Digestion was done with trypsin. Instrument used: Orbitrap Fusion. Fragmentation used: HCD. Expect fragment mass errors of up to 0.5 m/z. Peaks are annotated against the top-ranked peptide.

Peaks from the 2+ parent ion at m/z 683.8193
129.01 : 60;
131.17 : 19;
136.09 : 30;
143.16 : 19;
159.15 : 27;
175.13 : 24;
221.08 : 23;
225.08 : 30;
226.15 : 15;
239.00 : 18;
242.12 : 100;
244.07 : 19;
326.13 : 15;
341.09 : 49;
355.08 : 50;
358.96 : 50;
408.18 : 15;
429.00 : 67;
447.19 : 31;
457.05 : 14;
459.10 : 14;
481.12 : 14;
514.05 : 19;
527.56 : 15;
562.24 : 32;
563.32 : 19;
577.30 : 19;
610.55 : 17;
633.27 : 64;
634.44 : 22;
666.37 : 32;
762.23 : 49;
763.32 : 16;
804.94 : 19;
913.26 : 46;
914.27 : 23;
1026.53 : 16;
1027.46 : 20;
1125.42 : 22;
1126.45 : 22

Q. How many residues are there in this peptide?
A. Length: 11 residues.

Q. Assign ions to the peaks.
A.
mz,ion
447.19,y3 +HYK
562.24,y4 +D
633.27,y5 +A
762.23,y6 +E
913.26,y7 +C(triox)
457.05,y7++
1026.53,y8 +L
1125.42,y9 +V
242.12,b2 +IQ
341.09,b3 +V
129.01,y1-H2O
225.08,b2-NH3
577.30,a5
136.09,immonium Y
634.44,y5 iso1
763.32,y6 iso1
914.27,y7 iso1

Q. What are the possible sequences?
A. IQVLC(triox)EADHYK
Estimated confidence: very likely

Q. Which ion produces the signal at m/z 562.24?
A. At m/z 562.24: y4, corresponding to the last 4 residues (DHYK), charge 1+.

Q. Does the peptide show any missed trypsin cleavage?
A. None.

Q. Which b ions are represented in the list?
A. b2 and b3.